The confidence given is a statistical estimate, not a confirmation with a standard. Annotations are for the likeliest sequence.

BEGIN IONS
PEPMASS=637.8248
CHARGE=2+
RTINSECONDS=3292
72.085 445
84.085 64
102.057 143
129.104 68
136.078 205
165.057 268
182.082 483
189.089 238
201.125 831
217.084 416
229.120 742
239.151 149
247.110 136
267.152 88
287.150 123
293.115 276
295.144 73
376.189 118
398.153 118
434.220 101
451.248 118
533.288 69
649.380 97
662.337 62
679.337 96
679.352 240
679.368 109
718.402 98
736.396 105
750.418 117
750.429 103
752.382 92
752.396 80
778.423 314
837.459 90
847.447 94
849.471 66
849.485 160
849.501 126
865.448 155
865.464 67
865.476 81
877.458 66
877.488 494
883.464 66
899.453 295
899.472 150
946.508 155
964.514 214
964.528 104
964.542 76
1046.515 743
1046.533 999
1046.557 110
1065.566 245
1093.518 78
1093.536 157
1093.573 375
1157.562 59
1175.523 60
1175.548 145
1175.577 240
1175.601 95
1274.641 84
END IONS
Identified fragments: Imm-Y 136.078 | y1 182.082 | internal SE-CO 189.089 | a2 201.125 | internal SE 217.084 | b2 229.120 | internal FF-CO 267.152 | y2-H2O 293.115 | internal FF 295.144 | b3 376.189 | y3 398.153 | internal FFR 451.248 | b5-NH3 662.337 | b5 679.352 | a6 750.429 | y6 752.396 | b6 778.423 | a7 849.501 | b7 877.488 | y7 899.453 | b8-H2O 946.508 | b8 964.528 | y8 1046.533 | b9 1093.573 | y9-H2O 1157.562 | y9 1175.577 | precursor 1274.641
Top hit: VEFFRVVSEY
Confidence: 99%
Runners-up: nothing close
Modifications: none
Elemental formula: C61H87N13O17
Calculated monoisotopic mass: 1273.6343 Da
Precursor mass error: +0.6 ppm
Bonds covered: 9 of 9
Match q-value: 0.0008
From protein: Protrudin (ZFYVE27, Q5T4F4)
Location: 217-226
Order taken from the database: none

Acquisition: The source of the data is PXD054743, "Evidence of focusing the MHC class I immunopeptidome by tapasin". Source organism: Homo sapiens. The sample: strain: LCL 721.220; material: B-lymphoblast cell line; genotype: HLA-B*44:02 with tapasin; extract: MHC class I immunoaffinity purified peptides, acid eluted; fraction: 8. The peptides went into the measurement without being digested by a protease. The mass spectrometer was TripleTOF 5600.